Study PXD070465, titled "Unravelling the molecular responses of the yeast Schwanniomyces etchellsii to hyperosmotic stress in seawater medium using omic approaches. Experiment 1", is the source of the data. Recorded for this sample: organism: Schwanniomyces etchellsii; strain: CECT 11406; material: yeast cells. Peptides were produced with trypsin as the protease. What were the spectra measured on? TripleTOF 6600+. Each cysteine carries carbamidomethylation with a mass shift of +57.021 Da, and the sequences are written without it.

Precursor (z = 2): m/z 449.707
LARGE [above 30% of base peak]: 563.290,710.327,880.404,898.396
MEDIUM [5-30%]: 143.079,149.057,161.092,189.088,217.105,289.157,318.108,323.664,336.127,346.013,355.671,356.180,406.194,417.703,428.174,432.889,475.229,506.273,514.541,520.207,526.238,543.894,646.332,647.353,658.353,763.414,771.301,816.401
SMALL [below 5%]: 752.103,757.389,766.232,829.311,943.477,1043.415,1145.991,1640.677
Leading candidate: STM(+15.99)GPSFR (98%)
Elemental formula: C37H59N11O13S
Share of listed intensity explained: 50%
Bonds covered: 4 of 7
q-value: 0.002
Order taken from the database: P5-R8
Ions assigned: a2 (161.092), b2 (189.088), b3-H2O (318.108), b3 (336.127), y6^2+ (355.671), y7^2+ (406.194), y4 (506.273), y5 (563.290), y6-CH4SO (646.332), y6 (710.327)